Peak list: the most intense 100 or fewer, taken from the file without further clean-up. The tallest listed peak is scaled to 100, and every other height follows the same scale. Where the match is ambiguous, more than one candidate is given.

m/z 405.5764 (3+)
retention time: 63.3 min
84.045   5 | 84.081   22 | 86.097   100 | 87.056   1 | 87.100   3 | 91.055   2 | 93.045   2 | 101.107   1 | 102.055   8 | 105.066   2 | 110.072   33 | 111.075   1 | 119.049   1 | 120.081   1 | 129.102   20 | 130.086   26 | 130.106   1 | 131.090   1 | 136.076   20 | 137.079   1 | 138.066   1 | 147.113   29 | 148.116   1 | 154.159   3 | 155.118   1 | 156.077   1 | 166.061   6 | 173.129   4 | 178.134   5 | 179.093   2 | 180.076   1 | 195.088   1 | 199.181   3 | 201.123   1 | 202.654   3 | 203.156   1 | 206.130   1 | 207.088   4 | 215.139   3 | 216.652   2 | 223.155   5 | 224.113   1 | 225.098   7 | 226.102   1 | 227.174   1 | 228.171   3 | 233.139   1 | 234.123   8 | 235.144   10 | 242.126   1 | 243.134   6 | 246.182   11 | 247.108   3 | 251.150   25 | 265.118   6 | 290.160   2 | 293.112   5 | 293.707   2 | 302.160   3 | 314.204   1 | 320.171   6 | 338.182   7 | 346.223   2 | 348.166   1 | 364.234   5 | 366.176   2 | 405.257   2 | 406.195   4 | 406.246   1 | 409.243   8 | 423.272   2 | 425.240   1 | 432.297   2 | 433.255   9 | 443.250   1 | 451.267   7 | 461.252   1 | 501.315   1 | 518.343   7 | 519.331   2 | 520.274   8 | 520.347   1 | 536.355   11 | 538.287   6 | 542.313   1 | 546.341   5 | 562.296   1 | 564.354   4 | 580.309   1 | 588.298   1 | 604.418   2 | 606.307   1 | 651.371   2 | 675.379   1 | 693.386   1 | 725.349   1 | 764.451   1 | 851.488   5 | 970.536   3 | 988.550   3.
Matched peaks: imm E-H2O = 84.045 | imm K-NH3 = 84.081 | imm L/I = 86.097 | imm L/I iso1 = 87.100 | imm K = 101.107 | imm E = 102.055 | imm H = 110.072 | imm H iso1 = 111.075 | y1-H2O = 129.102 | y1-NH3 = 130.086 | y1-H2O iso1 = 130.106 | y1-NH3 iso1 = 131.090 | imm Y = 136.076 | imm Y iso1 = 137.079 | y1 = 147.113 | y1 iso1 = 148.116 | internal-SL-CO = 173.129 | a2 = 199.181 | internal-SL = 201.123 | internal-HS-H2O = 207.088 | internal-LE-CO = 215.139 | internal-LH-CO = 223.155 | internal-HS = 225.098 | internal-HS iso1 = 226.102 | b2 = 227.174 | y2-H2O = 228.171 | internal-LE = 243.134 | y2 = 246.182 | internal-LH = 251.150 | internal-EY-CO = 265.118 | internal-EY = 293.112 | internal-LHS-H2O = 320.171 | internal-LHS = 338.182 | b3-H2O = 346.223 | b3 = 364.234 | internal-LEY = 406.195 | y3 = 409.243 | a4 = 423.272 | b4-H2O = 433.255 | internal-SLLE = 443.250 | b4 = 451.267 | y4-H2O = 520.274 | a5 = 536.355 | y4 = 538.287 | y9-H2O^2 = 542.313 | b5-H2O = 546.341 | b5 = 564.354 | y5 = 651.371 | y6 = 764.451 | y7 = 851.488 | y8-H2O = 970.536 | y8 = 988.550
Suggested sequence: ILHSLLEYVK (confidence 99%)
Chemical formula: C58H95N13O15
Calculated mass: 1213.7071 Da
Explained intensity: 82%
Cleavages seen: 8 of 9
Source protein: Peptide deformylase (def, A0A0B6A8E8)
Precursor neutral mass: 1213.707 Da
Residues whose order the peaks leave open: none

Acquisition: The sample derives from Priestia megaterium NBRC 15308 = ATCC 14581. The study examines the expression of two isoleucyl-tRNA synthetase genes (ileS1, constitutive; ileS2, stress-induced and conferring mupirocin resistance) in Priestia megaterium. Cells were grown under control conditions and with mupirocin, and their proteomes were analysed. The sample: strain: NBRC 15308 (ATCC 14581). Proteins were subjected to digestion with trypsin. The measurements were made on Q Exactive.